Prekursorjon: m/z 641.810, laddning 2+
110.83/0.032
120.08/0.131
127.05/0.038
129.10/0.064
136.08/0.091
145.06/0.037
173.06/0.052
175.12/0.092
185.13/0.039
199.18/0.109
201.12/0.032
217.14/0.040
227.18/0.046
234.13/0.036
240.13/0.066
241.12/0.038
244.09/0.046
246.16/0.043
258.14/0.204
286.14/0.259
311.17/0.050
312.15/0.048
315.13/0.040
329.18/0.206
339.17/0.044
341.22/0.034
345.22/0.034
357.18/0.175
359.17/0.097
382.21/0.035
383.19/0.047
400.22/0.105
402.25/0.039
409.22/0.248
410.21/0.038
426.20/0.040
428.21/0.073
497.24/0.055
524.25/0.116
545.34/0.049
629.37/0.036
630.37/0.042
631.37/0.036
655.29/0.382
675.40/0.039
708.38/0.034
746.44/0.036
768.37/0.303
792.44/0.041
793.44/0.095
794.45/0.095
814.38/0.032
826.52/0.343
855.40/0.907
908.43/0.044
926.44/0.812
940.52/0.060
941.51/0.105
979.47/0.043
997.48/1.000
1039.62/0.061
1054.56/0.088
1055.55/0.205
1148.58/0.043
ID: N[+0.9840]GIAASIMDYAR 99%
Modified residues: deamidation on N1; Calculated monoisotopic mass: 1281.6023 Da; Cleavages seen: 10 of 11; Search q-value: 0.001; Protein's organism: Cellulophaga lytica; Residues whose order the peaks leave open: N1-G2
Fragment annotation:
Y immonium 136.08
a2 145.06
b2 173.06
y1 175.12
internal-IA 185.13
internal-SI 201.12
y2 246.16
a3 258.14
b3 286.14
a4 329.18
b4-H2O 339.17
b4 357.18
a5 400.22
y3 409.22
b5 428.21
b6-H2O 497.24
y4 524.25
y5 655.29
y6 768.37
y7 855.40
y8-H2O 908.43
y8 926.44
y9-H2O 979.47
y9 997.48

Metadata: Species in the dataset: Cellulophaga lytica and Pseudosulfitobacter pseudonitzschiae. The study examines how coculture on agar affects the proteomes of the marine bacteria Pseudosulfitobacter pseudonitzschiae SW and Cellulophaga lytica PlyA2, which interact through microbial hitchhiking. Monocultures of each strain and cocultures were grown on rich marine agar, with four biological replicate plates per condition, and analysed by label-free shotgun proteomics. Recorded for this sample: material: cells from agar colonies; medium: RMAR agar (1.2% agar). The digesting enzyme was trypsin. Setup: Orbitrap Exploris 480, HCD.